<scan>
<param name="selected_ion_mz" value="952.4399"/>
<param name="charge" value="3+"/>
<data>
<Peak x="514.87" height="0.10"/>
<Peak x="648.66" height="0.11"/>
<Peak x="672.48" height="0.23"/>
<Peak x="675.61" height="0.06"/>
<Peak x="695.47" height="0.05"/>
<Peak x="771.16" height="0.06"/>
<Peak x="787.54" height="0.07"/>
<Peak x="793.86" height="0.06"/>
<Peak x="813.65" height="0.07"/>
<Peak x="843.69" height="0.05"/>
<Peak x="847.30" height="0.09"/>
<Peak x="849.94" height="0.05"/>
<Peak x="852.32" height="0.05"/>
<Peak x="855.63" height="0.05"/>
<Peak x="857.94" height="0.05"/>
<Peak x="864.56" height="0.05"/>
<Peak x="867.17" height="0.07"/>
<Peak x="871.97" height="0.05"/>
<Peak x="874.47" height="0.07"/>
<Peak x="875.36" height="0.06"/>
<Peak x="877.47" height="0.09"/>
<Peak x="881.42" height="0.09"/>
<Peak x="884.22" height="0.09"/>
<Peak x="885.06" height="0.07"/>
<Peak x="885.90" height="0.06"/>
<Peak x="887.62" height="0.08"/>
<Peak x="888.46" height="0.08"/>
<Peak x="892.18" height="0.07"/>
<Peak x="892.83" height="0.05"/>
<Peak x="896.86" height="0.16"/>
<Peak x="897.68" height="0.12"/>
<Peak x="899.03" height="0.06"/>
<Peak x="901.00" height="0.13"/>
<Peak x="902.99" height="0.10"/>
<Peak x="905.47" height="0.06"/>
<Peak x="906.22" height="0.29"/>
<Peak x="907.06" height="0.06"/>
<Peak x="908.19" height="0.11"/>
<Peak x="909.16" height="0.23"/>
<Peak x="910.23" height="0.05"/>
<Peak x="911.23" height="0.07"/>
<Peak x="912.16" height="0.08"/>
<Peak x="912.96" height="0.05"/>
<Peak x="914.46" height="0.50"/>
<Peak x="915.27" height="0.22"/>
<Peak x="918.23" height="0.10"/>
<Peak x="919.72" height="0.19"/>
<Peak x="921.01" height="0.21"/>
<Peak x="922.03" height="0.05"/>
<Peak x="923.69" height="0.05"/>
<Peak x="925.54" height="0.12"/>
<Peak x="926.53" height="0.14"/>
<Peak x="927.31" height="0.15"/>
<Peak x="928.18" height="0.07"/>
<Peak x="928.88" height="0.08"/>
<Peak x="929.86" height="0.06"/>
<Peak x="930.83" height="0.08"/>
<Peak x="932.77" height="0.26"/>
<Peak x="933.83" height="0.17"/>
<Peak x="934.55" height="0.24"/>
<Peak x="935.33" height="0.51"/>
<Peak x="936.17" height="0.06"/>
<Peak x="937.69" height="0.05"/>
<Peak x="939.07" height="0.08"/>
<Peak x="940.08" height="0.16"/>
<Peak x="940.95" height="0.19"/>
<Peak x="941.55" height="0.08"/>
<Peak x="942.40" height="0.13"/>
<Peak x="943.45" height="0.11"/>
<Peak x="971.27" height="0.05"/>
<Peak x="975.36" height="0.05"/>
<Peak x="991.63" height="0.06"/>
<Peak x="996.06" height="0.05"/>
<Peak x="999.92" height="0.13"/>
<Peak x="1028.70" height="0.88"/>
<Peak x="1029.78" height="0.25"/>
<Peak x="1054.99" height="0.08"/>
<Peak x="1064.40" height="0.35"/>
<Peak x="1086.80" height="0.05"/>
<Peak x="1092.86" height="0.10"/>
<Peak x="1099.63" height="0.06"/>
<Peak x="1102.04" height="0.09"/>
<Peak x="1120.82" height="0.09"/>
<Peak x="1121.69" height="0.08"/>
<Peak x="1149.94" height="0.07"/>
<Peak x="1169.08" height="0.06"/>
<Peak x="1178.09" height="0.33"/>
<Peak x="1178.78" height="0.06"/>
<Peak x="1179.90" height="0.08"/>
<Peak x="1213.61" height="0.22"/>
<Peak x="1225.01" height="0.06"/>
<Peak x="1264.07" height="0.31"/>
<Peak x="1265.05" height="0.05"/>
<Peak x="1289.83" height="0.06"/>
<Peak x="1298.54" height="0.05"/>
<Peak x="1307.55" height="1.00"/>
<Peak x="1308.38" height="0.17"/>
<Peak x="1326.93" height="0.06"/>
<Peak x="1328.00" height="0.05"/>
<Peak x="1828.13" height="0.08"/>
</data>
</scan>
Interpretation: NQSTANLEDDRGDGSGPLPGSDPIEASR
Probability: 90%
Could also be: n/a
Modified residues: none
Formula: C114H183N37O49
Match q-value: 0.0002
Peaks accounted for:
514.87  y10^2
648.66  y13^2
672.48  y6
787.54  y7
857.94  b17^2
874.47  y8
914.46  b18^2 or y27^3
942.40  y19^2
991.63  b20^2
999.92  y20^2
1028.70  y10
1029.78  y10 M+1
1054.99  y21-H2O^2
1064.40  y21^2
1092.86  b22^2
1120.82  y22^2
1264.07  y25^2
1307.55  y26^2

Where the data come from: The sample analysed here came from Selaginella moellendorffii. Recorded for this sample: run type: fraction series; material: green tissue; extract: native protein extract, size exclusion chromatography; fraction: SEC fraction 05. Protein cleavage by trypsin. Acquired on Orbitrap Fusion Lumos. Fragments were measured at unit resolution, so match them within 0.5 m/z.